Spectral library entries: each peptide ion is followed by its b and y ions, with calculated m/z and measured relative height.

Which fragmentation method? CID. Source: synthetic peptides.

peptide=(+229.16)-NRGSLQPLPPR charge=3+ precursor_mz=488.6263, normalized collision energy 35
175.119 9 "y1"
185.116 1 "y3 2+"
250.661 4 "b2 2+"
272.172 3 "y2"
290.184 6 "y5 2+"
322.688 8 "b4 2+"
344.213 3 "b1"
354.214 1 "y6 2+"
369.224 28 "y3"
379.230 15 "b5 2+"
410.756 1 "y7 2+"
443.259 100 "b6 2+"
454.272 4 "y8 2+"
482.309 31 "y4"
482.782 31 "y9 2+"
491.785 11 "b7 2+"
500.314 5 "b2"
548.327 83 "b8 2+"
557.336 5 "b3"
560.833 4 "y10 2+"
579.361 77 "y5"
596.854 8 "b9 2+"
644.368 5 "b4"
645.380 13 "b10 2+"
707.420 3 "y6"
757.452 4 "b5"
820.504 3 "y7"
885.510 5 "b6"
964.557 2 "y9"
1095.647 2 "b8"

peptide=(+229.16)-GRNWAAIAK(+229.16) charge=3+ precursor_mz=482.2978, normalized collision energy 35
188.642 1 "y1 2+"
222.150 10 "b2 2+"
279.172 19 "b3 2+"
280.702 3 "y3 2+"
287.192 3 "b1"
372.211 11 "b4 2+"
376.276 40 "y1"
407.730 37 "b5 2+"
443.293 62 "b2"
444.779 1 "y6 2+"
447.313 100 "y2"
499.790 22 "b7 2+"
535.309 21 "b8 2+"
557.336 2 "b3"
560.397 44 "y3"
579.851 1 "y8 2+"
631.434 45 "y4"
702.471 11 "y5"
743.415 2 "b4"
814.452 4 "b5"
885.489 9 "b6"
888.550 7 "y6"
998.573 4 "b7"
1002.593 2 "y7"
1069.610 3 "b8"

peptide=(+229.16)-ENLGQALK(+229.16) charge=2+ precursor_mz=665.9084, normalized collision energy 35
359.213 42 "b1"
376.276 75 "y1"
473.256 46 "b2"
489.360 44 "y2"
560.397 61 "y3"
586.340 59 "b3"
643.361 34 "b4"
688.456 14 "y4"
745.477 100 "y5"
771.420 50 "b5"
842.457 56 "b6"
858.561 34 "y6"
955.541 75 "b7"
972.604 70 "y7"

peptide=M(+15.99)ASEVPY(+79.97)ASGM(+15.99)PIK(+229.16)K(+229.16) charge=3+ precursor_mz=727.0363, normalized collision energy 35
376.276 2 "y1"
435.154 4 "b4"
472.339 3 "y4 2+"
534.223 11 "b5"
574.367 2 "y6 2+"
617.883 3 "y7 2+"
653.402 1 "y8 2+"
774.917 8 "y9 2+"
823.443 100 "y10 2+"
872.977 19 "y11 2+"
874.305 4 "b7"
937.499 4 "y12 2+"
981.015 8 "y13 2+"

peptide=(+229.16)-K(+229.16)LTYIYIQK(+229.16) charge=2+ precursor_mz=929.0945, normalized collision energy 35
376.276 53 "y1"
447.287 1 "y5 2+"
482.815 14 "b4 2+"
504.334 74 "y2"
539.357 19 "b5 2+"
587.428 100 "b1"
617.418 52 "y3"
620.889 37 "b6 2+"
677.431 15 "b7 2+"
700.512 47 "b2"
741.460 16 "b8 2+"
780.482 99 "y4"
801.560 37 "b3"
893.566 58 "y5"
964.623 64 "b4"
1056.629 49 "y6"
1077.707 94 "b5"
1157.677 74 "y7"
1240.771 95 "b6"
1270.761 92 "y8"
1353.855 81 "b7"
1481.913 54 "b8"

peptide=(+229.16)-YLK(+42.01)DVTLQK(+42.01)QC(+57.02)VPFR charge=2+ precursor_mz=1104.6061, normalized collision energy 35
393.234 17 "b1"
419.240 19 "y3"
506.318 13 "b2"
518.309 5 "y4"
676.423 19 "b3"
678.339 8 "y5"
701.911 5 "b9 2+"
709.385 1 "y11 2+"
765.940 6 "b10 2+"
766.898 1 "y12 2+"
791.450 100 "b4"
806.398 13 "y6"
890.518 32 "b5"
976.503 20 "y7"
991.566 26 "b6"
1217.646 19 "y9"
1232.709 17 "b8"
1318.694 29 "y10"
1402.814 10 "b9"
1417.762 56 "y11"
1530.873 6 "b10"
1532.789 28 "y12"
1690.904 4 "b11"
1702.895 13 "y13"
1789.972 12 "b12"
1815.979 15 "y14"

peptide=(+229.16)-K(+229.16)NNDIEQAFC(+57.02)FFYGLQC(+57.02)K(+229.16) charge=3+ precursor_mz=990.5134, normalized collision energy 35
376.276 14 "y1"
465.774 30 "b4 2+"
499.271 2 "y6 2+"
522.316 6 "b5 2+"
536.306 24 "y2"
572.805 2 "y7 2+"
586.837 15 "b6 2+"
587.428 7 "b1"
646.339 6 "y8 2+"
650.867 37 "b7 2+"
664.365 44 "y3"
686.385 63 "b8 2+"
701.471 2 "b2"
726.354 2 "y9 2+"
759.919 51 "b9 2+"
777.449 23 "y4"
799.888 2 "y10 2+"
815.514 4 "b3"
834.471 100 "y5"
835.407 35 "y11 2+"
839.935 73 "b10 2+"
899.436 24 "y12 2+"
913.469 52 "b11 2+"
930.541 13 "b4"
963.958 7 "y13 2+"
997.534 35 "y6"
1043.625 6 "b5"
1068.535 74 "b13 2+"
1097.046 49 "b14 2+"
1135.035 1 "y16 2+"
1144.602 36 "y7"
1153.588 35 "b15 2+"
1172.668 12 "b6"
1192.056 1 "y17 2+"
1217.617 41 "b16 2+"
1291.671 24 "y8"
1297.632 12 "b17 2+"
1300.726 8 "b7"
1371.763 12 "b8"
1451.701 17 "y9"
1518.832 8 "b9"
1598.770 8 "y10"
1669.807 2 "y11"
1678.862 2 "b10"
1797.865 1 "y12"
1825.931 2 "b11"

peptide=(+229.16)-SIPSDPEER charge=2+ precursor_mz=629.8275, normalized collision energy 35
304.162 14 "y2"
317.202 3 "b1"
430.286 9 "b2"
530.257 99 "y4"
729.398 100 "b5"
829.369 7 "y7"
955.493 9 "b7"
1084.536 2 "b8"

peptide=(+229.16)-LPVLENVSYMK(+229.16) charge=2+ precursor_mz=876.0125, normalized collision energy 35
343.254 36 "b1"
376.276 11 "y1"
440.307 4 "b2"
507.316 11 "y2"
539.375 10 "b3"
652.460 14 "b4"
670.380 14 "y3"
704.889 13 "y10 2+"
757.412 39 "y4"
781.502 16 "b5"
856.480 11 "y5"
895.545 9 "b6"
970.523 25 "y6"
994.613 12 "b7"
1081.646 8 "b8"
1099.566 20 "y7"
1212.650 15 "y8"
1244.709 3 "b9"
1311.718 3 "y9"
1375.749 6 "b10"
1408.771 100 "y10"

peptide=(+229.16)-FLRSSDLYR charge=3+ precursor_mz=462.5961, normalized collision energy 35
175.119 13 "y1"
323.716 23 "b3 2+"
338.182 9 "y2"
367.232 5 "b4 2+"
377.239 13 "b1"
410.748 6 "b5 2+"
448.733 5 "y7 2+"
451.266 74 "y3"
468.261 100 "b6 2+"
490.323 13 "b2"
505.275 5 "y8 2+"
524.803 27 "b7 2+"
566.293 12 "y4"
606.335 57 "b8 2+"
653.325 9 "y5"
740.357 14 "y6"
1048.599 2 "b7"

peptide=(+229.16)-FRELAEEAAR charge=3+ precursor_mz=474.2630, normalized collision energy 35
175.119 17 "y1"
223.622 2 "y4 2+"
246.156 4 "y2"
267.173 3 "b2 2+"
288.143 1 "y5 2+"
317.193 50 "y3"
323.661 3 "y6 2+"
331.695 54 "b3 2+"
380.203 1 "y7 2+"
388.237 8 "b4 2+"
423.755 19 "b5 2+"
444.725 2 "y8 2+"
446.236 33 "y4"
488.277 45 "b6 2+"
552.798 100 "b7 2+"
575.278 32 "y5"
588.317 55 "b8 2+"
623.835 35 "b9 2+"
646.315 38 "y6"
662.382 3 "b3"
759.400 24 "y7"
775.466 3 "b4"
846.503 2 "b5"
888.442 2 "y8"
975.546 2 "b6"
1104.589 1 "b7"

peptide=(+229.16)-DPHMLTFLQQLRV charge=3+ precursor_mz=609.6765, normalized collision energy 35
274.187 4 "y2"
290.158 6 "b3 2+"
345.197 58 "b1"
355.678 9 "b4 2+"
387.271 5 "y3"
412.220 9 "b5 2+"
462.744 7 "b6 2+"
515.330 6 "y4"
536.278 5 "b7 2+"
559.340 1 "y9 2+"
579.309 7 "b3"
592.820 7 "b8 2+"
643.389 11 "y5"
656.850 8 "b9 2+"
720.879 11 "b10 2+"
741.916 100 "y12 2+"
756.473 9 "y6"
777.421 6 "b11 2+"
903.541 6 "y7"
1004.589 8 "y8"
1117.673 3 "y9"
1248.713 2 "y10"

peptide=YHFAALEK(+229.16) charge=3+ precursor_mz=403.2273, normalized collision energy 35
253.163 27 "y2 2+"
295.640 2 "b5 2+"
301.130 7 "b2"
309.705 30 "y3 2+"
345.223 1 "y4 2+"
352.182 100 "b6 2+"
376.276 96 "y1"
380.742 2 "y5 2+"
416.703 80 "b7 2+"
454.276 1 "y6 2+"
505.318 73 "y2"
519.235 2 "b4"
590.272 40 "b5"
618.402 1 "y3"
703.356 37 "b6"

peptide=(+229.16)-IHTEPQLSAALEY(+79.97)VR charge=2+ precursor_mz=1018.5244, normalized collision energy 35
343.254 20 "b1"
451.213 1 "y7 2+"
480.313 23 "b2"
517.217 14 "y3"
524.803 3 "b7 2+"
551.271 1 "y9 2+"
568.319 3 "b8 2+"
581.361 15 "b3"
603.838 4 "b9 2+"
615.300 3 "y10 2+"
639.356 6 "b10 2+"
646.260 8 "y4"
663.826 3 "y11 2+"
695.898 3 "b11 2+"
710.403 88 "b4"
728.348 7 "y12 2+"
759.344 16 "y5"
760.420 13 "b12 2+"
778.871 4 "y13 2+"
807.456 7 "b5"
830.381 25 "y6"
847.401 30 "y14 2+"
881.934 4 "b13 2+"
901.418 18 "y7"
931.469 12 "b14 2+"
935.515 12 "b6"
988.450 52 "y8"
1048.599 16 "b7"
1101.534 15 "y9"
1135.631 6 "b8"
1206.668 11 "b9"
1229.593 15 "y10"
1277.705 13 "b10"
1326.645 100 "y11"
1390.789 10 "b11"
1455.688 4 "y12"
1519.832 12 "b12"
1556.736 22 "y13"
1693.795 18 "y14"
1762.861 4 "b13"
1861.930 13 "b14"